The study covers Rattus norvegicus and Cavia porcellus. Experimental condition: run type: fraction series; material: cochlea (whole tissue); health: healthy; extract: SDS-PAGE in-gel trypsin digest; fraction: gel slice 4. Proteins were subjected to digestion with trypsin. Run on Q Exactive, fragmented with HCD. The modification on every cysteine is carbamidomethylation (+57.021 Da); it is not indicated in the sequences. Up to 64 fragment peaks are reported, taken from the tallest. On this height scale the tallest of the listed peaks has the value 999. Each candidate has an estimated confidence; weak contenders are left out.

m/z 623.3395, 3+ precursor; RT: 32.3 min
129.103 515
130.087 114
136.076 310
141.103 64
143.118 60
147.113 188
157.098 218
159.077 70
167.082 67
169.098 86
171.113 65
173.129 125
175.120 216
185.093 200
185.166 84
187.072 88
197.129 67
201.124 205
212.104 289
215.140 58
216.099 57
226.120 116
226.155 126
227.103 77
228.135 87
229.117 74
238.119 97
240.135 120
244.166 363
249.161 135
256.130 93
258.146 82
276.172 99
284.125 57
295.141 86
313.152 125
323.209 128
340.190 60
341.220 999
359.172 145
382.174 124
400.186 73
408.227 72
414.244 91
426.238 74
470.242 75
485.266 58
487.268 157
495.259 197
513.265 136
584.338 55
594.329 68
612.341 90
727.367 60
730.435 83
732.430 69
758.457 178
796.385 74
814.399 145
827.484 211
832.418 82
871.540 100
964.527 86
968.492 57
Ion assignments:
129.103 y1-H2O
130.087 y1-NH3
141.103 internal-PA-CO
147.113 y1
157.098 a2
167.082 b2-H2O
169.098 internal-PA
171.113 y3²⁺
173.129 internal-SI-CO
185.093 b2
201.124 internal-SI
212.104 internal-NP
216.099 internal-AGS
226.120 internal-PAG
226.155 y2-H2O
228.135 a3
229.117 internal-DL
238.119 b3-H2O
240.135 internal-GSI-H2O
244.166 y2
256.130 b3
258.146 internal-GSI
276.172 internal-FK
295.141 b4-H2O
313.152 b4
323.209 y3-H2O
341.220 y3
359.172 internal-PNF
382.174 b5-H2O
400.186 b5
414.244 y7²⁺
426.238 internal-PAGSI
487.268 internal-PNFK
495.259 b6-H2O
513.265 b6
584.338 a7
594.329 b7-H2O
612.341 b7
730.435 y6
796.385 b9-H2O
814.399 b9
827.484 y7
Proposed sequence: SPAGSIVSDLNPNFKPPK
Posterior probability: 0.95
Next best: none
Monoisotopic mass: 1866.9840 Da
Precursor mass error: +6.8 ppm
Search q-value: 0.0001
Neutral mass: 1866.997 Da